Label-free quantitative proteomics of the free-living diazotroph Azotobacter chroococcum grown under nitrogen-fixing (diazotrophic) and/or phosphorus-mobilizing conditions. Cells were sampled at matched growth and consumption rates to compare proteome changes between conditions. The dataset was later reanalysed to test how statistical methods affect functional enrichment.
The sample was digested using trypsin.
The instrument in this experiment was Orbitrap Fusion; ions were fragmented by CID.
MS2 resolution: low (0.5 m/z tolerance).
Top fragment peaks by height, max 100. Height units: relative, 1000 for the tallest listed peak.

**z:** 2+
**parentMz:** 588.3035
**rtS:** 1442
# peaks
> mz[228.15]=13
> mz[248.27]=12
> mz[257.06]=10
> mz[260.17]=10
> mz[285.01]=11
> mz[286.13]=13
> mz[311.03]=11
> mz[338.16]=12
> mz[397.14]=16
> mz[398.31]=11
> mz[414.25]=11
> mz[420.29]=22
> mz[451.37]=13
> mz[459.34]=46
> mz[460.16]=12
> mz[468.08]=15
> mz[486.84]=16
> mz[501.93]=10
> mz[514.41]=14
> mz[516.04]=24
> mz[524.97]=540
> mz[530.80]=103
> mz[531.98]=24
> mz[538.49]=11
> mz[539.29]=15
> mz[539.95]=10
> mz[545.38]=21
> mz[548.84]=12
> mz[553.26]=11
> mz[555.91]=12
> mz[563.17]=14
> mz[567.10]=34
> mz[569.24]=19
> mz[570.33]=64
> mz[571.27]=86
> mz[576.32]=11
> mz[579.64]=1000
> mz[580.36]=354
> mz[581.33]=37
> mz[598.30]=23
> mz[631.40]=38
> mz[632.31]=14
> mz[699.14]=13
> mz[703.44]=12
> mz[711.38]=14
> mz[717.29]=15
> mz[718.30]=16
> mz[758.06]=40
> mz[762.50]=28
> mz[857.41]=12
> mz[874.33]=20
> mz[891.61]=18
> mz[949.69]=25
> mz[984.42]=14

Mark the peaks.
y4 at 459.34, y6 +GD at 631.40, y7 +M at 762.50, b5 at 545.38, precursor-H2O^2 at 579.64, y4 isotope at 460.16, y6 isotope at 632.31

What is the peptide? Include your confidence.
  QGVEMGDKGVR	secure, 98%

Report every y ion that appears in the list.
y4, y6 and y7.

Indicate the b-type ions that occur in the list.
b5.

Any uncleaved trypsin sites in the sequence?
1, namely after K8.